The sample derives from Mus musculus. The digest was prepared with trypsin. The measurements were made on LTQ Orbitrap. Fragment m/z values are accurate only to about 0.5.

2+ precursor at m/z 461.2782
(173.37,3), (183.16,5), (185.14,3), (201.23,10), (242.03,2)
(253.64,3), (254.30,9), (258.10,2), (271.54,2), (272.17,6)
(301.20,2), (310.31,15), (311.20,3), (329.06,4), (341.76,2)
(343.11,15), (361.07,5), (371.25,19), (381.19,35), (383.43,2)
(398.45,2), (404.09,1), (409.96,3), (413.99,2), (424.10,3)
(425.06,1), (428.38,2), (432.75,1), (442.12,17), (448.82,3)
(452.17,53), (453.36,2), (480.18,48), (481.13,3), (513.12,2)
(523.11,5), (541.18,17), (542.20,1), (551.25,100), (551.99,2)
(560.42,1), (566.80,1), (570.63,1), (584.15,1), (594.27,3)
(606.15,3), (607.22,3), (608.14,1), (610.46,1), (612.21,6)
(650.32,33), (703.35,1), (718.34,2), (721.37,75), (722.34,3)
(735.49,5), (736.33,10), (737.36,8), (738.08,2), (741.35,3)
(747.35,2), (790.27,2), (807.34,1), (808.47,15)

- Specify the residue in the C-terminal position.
  Arginine, symbol R.

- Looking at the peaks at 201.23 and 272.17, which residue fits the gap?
  It works out to 70.94, which fits alanine (A) (residue mass 71.04).

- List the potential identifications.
  ISAVAVAER(+6) (confidence 0.99)

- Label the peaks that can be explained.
    183.16 b2-H2O
  201.23 b2
  254.30 b3-H2O
  272.17 b3
  310.31 y2
  343.11 a4
  371.25 b4
  381.19 y3
  424.10 b5-H2O
  425.06 b5-H2O+i
  442.12 b5
  452.17 precursor-H2O^2
  480.18 y4
  481.13 y4+i
  541.18 b6
  542.20 b6+i
  551.25 y5
  594.27 b7-H2O
  612.21 b7
  650.32 y6
  721.37 y7
  722.34 y7+i
  741.35 b8
  808.47 y8